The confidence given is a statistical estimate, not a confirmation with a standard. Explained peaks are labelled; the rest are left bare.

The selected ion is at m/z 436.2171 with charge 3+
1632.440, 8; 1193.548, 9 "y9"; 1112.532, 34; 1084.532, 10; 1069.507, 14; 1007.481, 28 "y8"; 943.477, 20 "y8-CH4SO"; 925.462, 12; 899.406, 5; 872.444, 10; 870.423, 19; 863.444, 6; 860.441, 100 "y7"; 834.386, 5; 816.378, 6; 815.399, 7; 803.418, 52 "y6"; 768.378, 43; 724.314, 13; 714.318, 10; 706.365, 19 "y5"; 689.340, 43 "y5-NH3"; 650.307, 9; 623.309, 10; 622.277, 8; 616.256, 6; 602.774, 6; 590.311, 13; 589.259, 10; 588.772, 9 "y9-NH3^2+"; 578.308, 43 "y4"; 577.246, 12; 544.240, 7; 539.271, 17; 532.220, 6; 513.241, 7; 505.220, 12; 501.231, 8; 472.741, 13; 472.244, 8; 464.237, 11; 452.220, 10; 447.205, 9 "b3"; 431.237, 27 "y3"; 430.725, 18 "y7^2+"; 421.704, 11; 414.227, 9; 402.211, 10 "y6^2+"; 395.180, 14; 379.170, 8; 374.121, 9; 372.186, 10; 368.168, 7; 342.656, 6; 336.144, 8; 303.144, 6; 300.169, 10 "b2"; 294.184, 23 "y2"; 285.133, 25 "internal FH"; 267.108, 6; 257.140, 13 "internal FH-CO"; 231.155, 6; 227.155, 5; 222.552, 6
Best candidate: LWM(ox)GPQFHFK (0.99)
Formula: C64H87N15O13S
Explained intensity: 48%
Bond coverage: 8 of 9
Protein match: BCAS3 microtubule associated cell migration factor (Bcas3, Q8CCN5)
Taxon: Mus musculus

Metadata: Sample: Mus musculus. Experimental condition: treatment: proximity-dependent biotinylation of Lima1 interactors; extract: anti-biotin antibody enrichment of biotinylated peptides. The digest was prepared with trypsin. The peptides were measured on timsTOF Pro. These are deconvoluted peaks, so an ion of higher charge, the precursor included, can appear at its 1+ m/z.